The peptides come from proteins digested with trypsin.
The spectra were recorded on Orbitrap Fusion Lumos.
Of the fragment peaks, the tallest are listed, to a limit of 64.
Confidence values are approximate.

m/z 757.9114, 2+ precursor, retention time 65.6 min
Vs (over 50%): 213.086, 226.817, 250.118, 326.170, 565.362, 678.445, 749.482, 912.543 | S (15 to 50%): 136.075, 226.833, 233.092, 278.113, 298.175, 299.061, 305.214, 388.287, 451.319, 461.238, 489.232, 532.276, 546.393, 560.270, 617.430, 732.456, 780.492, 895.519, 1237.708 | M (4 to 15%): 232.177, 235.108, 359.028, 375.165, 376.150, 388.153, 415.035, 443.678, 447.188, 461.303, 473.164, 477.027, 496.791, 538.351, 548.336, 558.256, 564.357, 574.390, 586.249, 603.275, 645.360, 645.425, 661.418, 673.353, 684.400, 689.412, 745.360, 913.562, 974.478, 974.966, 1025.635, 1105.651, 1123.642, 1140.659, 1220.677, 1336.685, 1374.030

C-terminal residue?
Asparagine, i.e. N.

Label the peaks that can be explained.
136.075  imm. Y
213.086  internal PD
235.108  internal YA
250.118  a2+
278.113  b2+
305.214  intact tag
326.170  internal PDI
375.165  b3+
376.150  internal YPD
473.164  b4-NH3+
489.232  internal YPDI
546.393  internal LK(tmtpro)
548.336  y2-NH3+
560.270  internal PDIYA
565.362  y2+
586.249  b5-NH3+
603.275  b5+
617.430  internal ALK(tmtpro)
661.418  y3-NH3+
673.353  internal PDIYAL
678.445  y3+
732.456  y4-NH3+
749.482  y4+
780.492  internal YALK(tmtpro)
895.519  y5-NH3+
912.543  y5+
1025.635  y6+
1140.659  y7+
1220.677  y8-NH3+
1237.708  y8+

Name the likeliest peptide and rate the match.
NYPDIYALK(tmtpro)N, probability 0.99

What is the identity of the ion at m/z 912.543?
The ion y5+ accounts for m/z 912.543: the last 5 residues (YALKN), charge 1+.

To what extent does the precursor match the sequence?
The calculated value is m/z 757.9123, and the resulting error is -1.2 ppm.